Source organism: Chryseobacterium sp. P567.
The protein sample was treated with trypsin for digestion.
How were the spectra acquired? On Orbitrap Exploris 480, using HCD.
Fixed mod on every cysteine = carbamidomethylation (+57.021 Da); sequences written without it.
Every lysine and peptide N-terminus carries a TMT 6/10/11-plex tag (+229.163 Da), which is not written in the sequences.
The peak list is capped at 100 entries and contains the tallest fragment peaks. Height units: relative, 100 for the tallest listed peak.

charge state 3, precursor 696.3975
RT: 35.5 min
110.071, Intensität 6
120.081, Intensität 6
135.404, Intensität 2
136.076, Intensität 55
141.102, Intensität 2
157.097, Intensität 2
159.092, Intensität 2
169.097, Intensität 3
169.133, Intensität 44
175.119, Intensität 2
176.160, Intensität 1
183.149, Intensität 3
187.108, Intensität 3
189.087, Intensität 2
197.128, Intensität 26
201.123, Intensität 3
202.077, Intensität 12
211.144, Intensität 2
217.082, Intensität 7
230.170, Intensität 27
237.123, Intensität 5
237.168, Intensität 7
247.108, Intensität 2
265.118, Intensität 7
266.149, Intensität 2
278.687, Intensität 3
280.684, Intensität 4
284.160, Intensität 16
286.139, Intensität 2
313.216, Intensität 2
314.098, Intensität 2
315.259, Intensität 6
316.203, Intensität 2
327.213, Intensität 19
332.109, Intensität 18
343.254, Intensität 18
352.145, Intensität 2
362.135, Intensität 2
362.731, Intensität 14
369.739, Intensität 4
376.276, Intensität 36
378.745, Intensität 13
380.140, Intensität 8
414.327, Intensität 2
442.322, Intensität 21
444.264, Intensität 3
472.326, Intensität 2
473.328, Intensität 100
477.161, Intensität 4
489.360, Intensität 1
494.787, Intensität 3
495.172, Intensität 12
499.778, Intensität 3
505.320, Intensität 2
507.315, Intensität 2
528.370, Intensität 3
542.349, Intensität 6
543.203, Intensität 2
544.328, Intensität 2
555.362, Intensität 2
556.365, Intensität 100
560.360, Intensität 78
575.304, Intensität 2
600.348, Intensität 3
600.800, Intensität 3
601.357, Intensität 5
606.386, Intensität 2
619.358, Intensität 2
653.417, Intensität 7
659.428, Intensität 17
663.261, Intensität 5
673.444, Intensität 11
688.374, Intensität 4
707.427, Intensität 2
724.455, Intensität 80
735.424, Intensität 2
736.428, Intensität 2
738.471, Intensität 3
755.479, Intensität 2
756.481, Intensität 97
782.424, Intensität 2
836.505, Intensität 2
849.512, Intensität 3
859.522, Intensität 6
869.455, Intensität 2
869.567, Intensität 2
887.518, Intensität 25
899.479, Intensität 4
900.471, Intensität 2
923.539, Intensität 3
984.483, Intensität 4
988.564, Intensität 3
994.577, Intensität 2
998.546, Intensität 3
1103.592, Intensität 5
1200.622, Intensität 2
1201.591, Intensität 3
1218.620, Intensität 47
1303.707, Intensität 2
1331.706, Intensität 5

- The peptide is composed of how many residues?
  Residue count: 15.

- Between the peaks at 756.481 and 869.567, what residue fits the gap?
  A difference of 113.086 is observed; it matches leucine or isoleucine (L/I), residue mass 113.084.

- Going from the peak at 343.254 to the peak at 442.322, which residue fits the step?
  Gap: 99.068 | Match: valine (V) | Residue mass: 99.068

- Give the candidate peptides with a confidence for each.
  IVNPAYTN[+0.9840]DIPVSPK
Conf.: very high

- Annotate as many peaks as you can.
  m/z 136.076: immonium Y
m/z 141.102: internal PA-CO
m/z 169.097: internal PA
m/z 169.133: internal PV-CO
m/z 183.149: internal IP-CO
m/z 187.108: internal VS
m/z 189.087: internal TN[+0.9840]-CO
m/z 197.128: internal PV
m/z 211.144: internal IP
m/z 217.082: internal TN[+0.9840]
m/z 230.170: whole tag
m/z 237.123: internal YT-CO
m/z 237.168: y2++
m/z 247.108: internal YT-H2O
m/z 265.118: internal YT
m/z 266.149: internal PVS-H2O
m/z 280.684: y3++
m/z 284.160: internal PVS
m/z 314.098: internal TN[+0.9840]D-H2O
m/z 315.259: a1
m/z 332.109: internal TN[+0.9840]D
m/z 343.254: b1
m/z 369.739: y5-H2O++
m/z 376.276: y1
m/z 378.745: y5++
m/z 414.327: a2
m/z 442.322: b2
m/z 473.328: y2
m/z 495.172: internal YTN[+0.9840]D
m/z 528.370: a3
m/z 542.349: y3-H2O
m/z 556.365: b3
m/z 560.360: y3
m/z 653.417: b4
m/z 659.428: y4
m/z 663.261: internal PAYTN[+0.9840]D
m/z 707.427: b5-NH3
m/z 724.455: b5
m/z 738.471: y5-H2O
m/z 756.481: y5
m/z 859.522: a6
m/z 869.567: y6
m/z 887.518: b6
m/z 988.564: b7
m/z 1103.592: b8
m/z 1201.591: b9-NH3
m/z 1218.620: b9
m/z 1303.707: a10
m/z 1331.706: b10

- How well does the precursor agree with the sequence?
  From the calculated m/z, 696.3978, an error of -0.4 ppm follows.

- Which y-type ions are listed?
  y1, y2, y3, y4, y5 and y6.

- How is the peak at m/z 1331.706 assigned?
  mz=1331.706; ion=b10; description=the first 10 residues (IVNPAYTNDI), charge 1+